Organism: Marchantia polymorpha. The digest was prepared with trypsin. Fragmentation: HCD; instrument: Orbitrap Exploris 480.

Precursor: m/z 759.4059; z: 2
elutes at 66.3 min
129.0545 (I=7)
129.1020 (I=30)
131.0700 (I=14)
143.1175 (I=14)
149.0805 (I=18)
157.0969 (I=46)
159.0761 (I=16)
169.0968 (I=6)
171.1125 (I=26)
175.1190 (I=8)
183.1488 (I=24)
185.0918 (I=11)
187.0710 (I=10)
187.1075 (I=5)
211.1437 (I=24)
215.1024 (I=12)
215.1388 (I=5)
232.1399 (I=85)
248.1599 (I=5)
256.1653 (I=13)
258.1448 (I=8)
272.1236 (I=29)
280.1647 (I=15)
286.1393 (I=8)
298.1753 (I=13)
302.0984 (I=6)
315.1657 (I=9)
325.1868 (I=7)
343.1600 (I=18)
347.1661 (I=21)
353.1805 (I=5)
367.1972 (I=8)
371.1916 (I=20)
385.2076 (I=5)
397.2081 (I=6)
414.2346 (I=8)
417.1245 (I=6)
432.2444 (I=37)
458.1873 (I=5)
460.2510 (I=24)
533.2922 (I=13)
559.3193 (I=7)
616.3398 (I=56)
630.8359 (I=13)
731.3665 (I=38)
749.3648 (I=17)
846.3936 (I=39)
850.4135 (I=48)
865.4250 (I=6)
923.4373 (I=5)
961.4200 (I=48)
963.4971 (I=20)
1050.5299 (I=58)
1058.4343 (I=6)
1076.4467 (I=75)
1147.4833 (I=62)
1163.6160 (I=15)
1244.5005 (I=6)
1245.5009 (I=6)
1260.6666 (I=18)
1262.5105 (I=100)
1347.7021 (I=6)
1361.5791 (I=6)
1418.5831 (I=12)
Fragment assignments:
y(2): 248.1599
y(4): 432.2444
y(5): 533.2922
y(7): 749.3648
y(8): 850.4135
y(9): 963.4971
y(10): 1050.5299
y(11): 1163.6160
y(12): 1260.6666
y(12)²⁺: 630.8359
y(13): 1347.7021
b(2): 171.1125
b(3): 258.1448
y(1)-H2O: 129.1020
y(4)-H2O: 414.2346
a(2): 143.1175
int SPL-H2O: 280.1647
int TPS: 286.1393
int SPL: 298.1753
int SPLS: 385.2076
Best hit: VASPLSITSETPSTK (confident)
Modified residues: none
Calculated monoisotopic mass: 1516.7985 Da
Mass error: -0.8 ppm
Bonds covered: 10 of 14
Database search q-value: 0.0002
Protein match: Uncharacterized protein (AXG93_1823s1020, A0A176VWK6)
Location: 1136-1150
Organism: Marchantia polymorpha
Observed mass: 1516.797 Da
Order not shown by the fragments: V1-A2, S9-E10, P12-S13, T14-K15